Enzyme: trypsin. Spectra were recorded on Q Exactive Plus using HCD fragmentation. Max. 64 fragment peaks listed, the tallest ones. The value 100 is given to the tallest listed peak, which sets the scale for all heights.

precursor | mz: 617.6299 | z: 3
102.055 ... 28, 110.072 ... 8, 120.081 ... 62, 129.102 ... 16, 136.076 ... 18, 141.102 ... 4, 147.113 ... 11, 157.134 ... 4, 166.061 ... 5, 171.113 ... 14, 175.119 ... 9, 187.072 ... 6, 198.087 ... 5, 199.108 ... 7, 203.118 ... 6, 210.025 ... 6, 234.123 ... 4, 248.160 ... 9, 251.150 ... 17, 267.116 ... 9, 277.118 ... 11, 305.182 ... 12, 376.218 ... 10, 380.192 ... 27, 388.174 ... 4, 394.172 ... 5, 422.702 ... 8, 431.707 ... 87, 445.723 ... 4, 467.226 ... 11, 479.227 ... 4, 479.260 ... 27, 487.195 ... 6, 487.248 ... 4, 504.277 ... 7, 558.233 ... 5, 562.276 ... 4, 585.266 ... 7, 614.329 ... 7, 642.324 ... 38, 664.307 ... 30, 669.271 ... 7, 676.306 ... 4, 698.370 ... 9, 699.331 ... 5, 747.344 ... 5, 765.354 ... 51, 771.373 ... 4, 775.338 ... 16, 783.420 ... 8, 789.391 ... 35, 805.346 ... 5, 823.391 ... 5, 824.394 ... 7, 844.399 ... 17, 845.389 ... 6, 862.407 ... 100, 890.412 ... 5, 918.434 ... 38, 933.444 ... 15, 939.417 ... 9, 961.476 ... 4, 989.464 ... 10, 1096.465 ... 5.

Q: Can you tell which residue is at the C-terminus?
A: K = lysine.

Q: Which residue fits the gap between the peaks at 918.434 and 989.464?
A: The gap amounts to 71.030; the matching residue is alanine (A) at residue mass 71.037.

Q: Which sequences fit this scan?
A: LHEVYFEAPTC[+57.0215]QAGTK
Estimated confidence: 99%

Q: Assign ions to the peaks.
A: 862.407 (y8), 431.707 (y8++), 120.081 (imm(F)), 765.354 (y7), 918.434 (b7), 642.324 (b5), 789.391 (b6), 664.307 (y6), 102.055 (imm(E)), 380.192 (b3), 479.260 (b4), 136.076 (imm(Y)), 844.399 (y8-H2O), 251.150 (b2), 129.102 (y1-H2O), 933.444 (y9), 171.113 (int. PT-CO), 305.182 (y3), 467.226 (y9++), 147.113 (y1), 277.118 (int. FE), 989.464 (b8), 376.218 (y4), 248.160 (y2), 110.072 (imm(H)), 422.702 (y8-H2O++), 199.108 (int. PT), 504.277 (y5), 614.329 (a5), 487.195 (int. PTC[+57.0215]Q), 558.233 (int. PTC[+57.0215]QA), 747.344 (y7-H2O), 487.248 (y5-NH3), 961.476 (a8)

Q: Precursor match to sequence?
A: The calculated m/z is 617.6296, so the error is +0.5 ppm.

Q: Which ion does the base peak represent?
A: The annotation at m/z 862.407 is y8, which stands for the last 8 residues (PTCQAGTK), charge 1+.

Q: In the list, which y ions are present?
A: y1, y2, y3, y4, y5, y6, y7, y8 and y9.